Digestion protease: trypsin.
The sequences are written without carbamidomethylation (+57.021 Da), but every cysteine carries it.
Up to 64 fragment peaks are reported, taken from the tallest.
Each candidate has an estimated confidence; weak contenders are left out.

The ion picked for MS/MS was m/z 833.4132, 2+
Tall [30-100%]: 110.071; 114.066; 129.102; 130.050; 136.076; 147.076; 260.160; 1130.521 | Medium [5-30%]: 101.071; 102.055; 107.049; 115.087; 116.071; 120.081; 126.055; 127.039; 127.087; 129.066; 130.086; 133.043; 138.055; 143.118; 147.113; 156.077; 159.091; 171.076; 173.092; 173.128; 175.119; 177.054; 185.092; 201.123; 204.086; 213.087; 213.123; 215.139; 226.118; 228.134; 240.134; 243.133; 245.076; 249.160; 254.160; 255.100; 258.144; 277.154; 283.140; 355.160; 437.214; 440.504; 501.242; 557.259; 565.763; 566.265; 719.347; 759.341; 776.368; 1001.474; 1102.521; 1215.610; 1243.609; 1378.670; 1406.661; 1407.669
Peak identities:
147.076: y1+
260.160: y2+
254.160: b2+
719.347: b6+
776.368: b7+
437.214: b8++
1001.474: b9+
501.242: b9++
1130.521: b10+
565.763: b10++
1243.609: b11+
1406.661: b12+
129.066: y1-H2O+
130.050: y1-NH3+
243.133: y2-NH3+
759.341: b7-NH3+
1102.521: a10+
1215.610: a11+
1378.670: a12+
283.140: internal-GPQ
355.160: internal-PQE
101.071: Imm-Q
102.055: Imm-E
136.076: Imm-Y
566.265: b10++ 13C
1407.669: b12+ 13C
Interpretation: RPSYTNGPQEIYIQ
Confidence: 99%
Close rivals: none close
Mods: none
Chemical formula: C74H112N20O24
Theoretical neutral mass: 1664.8158 Da
Precursor mass error: -2.4 ppm